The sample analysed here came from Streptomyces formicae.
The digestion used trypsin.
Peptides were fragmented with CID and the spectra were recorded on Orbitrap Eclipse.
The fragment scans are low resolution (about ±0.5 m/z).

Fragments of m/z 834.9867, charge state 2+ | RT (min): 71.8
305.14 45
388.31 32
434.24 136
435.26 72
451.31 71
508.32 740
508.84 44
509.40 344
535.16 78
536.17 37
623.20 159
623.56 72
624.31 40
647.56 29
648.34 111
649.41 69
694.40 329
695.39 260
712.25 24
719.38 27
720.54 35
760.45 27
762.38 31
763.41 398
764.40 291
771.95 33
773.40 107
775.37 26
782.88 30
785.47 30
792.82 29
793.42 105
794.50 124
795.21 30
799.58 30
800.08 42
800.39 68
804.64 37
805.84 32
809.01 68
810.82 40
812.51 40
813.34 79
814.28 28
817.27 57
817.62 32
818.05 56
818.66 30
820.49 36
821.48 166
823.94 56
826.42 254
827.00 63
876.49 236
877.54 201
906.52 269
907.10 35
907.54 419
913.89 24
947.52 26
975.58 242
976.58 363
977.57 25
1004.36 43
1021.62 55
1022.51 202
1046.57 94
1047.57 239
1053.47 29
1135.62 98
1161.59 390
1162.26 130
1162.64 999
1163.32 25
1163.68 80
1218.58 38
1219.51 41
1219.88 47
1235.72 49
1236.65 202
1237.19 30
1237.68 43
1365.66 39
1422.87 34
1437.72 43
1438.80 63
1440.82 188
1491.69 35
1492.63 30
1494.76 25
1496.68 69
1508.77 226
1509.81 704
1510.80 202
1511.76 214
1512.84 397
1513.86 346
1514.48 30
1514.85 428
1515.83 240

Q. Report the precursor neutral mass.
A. Multiplying (m/z − 1.00728) by 2 gives a neutral mass of 1667.959 Da.

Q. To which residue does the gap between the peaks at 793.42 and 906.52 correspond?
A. The residue matching the gap of 113.10 is leucine or isoleucine (L/I), residue mass 113.08.

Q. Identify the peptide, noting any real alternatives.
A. {"[+304.2071]-ETLDLVADGK[+304.2071]": "high"}

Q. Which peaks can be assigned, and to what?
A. 451.31 -> y1, 508.32 -> y2, 623.20 -> y3, 694.40 -> y4, 793.42 -> y5, 906.52 -> y6, 1021.62 -> y7, 1235.72 -> y9, 434.24 -> b1, 648.34 -> b3, 763.41 -> b4, 876.49 -> b5, 975.58 -> b6, 1046.57 -> b7, 1161.59 -> b8, 1218.58 -> b9, 775.37 -> y5-18, 947.52 -> a6

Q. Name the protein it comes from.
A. Myo-inositol 2-dehydrogenase (KY5_0161c, A0A291Q0G0), residues 638 to 647.

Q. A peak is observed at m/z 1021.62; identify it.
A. The signal at m/z 1021.62 is annotated y7: the last 7 residues (DLVADGK), charge 1+.